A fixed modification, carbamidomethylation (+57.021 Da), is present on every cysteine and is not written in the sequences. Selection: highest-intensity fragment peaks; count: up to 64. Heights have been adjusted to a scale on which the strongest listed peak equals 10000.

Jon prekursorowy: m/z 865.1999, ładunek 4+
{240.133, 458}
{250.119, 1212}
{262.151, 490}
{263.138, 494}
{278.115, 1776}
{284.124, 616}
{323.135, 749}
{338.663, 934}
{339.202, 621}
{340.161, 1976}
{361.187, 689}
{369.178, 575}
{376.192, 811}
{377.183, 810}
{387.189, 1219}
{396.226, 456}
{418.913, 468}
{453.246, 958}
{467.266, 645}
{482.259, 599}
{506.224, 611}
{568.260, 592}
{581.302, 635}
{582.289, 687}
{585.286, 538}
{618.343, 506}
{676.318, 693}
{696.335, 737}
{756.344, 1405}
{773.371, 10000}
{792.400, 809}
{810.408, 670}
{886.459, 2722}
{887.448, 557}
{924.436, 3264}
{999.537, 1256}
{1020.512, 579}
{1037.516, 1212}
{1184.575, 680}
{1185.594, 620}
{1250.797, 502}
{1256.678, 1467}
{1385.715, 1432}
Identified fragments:
  262.15 y2 +SR
  376.19 y3 +N
  676.32 y5 +HY
  338.66 y5^2+
  773.37 y6 +P
  387.19 y6^2+
  886.46 y7 +L
  999.54 y8 +L
  1256.68 y11 +GSL
  1385.72 y12 +E
  756.34 y6-NH3
  250.12 int. YN-CO
  278.12 int. YN
  361.19 int. FVN
Suggested sequence: ENSQLQDLDIFVNSVEIKEGSLLLPHYNSR (90%)
Calculated monoisotopic mass: 3456.7525 Da | Bond coverage: 8 of 29 | Neutral mass: 3456.770 Da | Residues the ladder does not order: E1-K18, G20-L22, H26-Y27, S29-R30

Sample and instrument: The proteins were cleaved with trypsin. MS/MS fragmentation: HCD.